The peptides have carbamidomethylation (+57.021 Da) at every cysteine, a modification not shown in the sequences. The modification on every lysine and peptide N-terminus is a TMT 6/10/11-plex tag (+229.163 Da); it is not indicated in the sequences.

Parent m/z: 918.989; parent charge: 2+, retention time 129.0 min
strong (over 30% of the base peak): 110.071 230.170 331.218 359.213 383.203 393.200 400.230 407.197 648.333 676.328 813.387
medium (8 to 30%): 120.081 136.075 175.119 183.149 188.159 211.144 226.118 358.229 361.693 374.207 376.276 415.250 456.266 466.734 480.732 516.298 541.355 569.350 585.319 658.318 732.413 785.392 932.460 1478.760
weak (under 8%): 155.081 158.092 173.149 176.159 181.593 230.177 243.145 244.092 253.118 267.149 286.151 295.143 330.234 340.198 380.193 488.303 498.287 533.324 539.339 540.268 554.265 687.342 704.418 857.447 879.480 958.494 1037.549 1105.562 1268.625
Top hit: EPIYFTGLASEPGAR
ID confidence: 99%
Mods: only the fixed ones; Formula: C81[13C]4H130N19[15N]O25; Explained intensity: 42%; Precursor neutral mass: 1835.963 Da; Order not fixed by the main ion series: A9-E11, P12-A14
Interpreted peaks: {"y1": 175.119, "y4": 400.230, "y7": 687.342, "y9": 857.447, "y10": 958.494, "y11": 1105.562, "y12": 1268.625, "y14": 1478.760, "b1": 359.213, "b2": 456.266, "b3": 569.350, "b4": 732.413, "b5": 879.480, "b7": 1037.549, "y1-NH3": 158.092, "y3-NH3": 286.151, "y4-NH3": 383.203, "a1": 331.218, "a3": 541.355, "a4": 704.418, "internal PGA": 226.118, "internal PIY": 374.207, "immonium F": 120.081, "immonium Y": 136.075, "cleaved tag": 230.170}

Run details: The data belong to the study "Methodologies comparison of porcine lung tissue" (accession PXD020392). The sample originates from Sus scrofa domesticus. Experimental condition: material: lung tissue; tmt mix: control and hydrogen sulfide inhalation lung samples; fraction: fraction 4. Proteins were subjected to digestion with trypsin. Instrument: Orbitrap Fusion Lumos; fragmentation: HCD.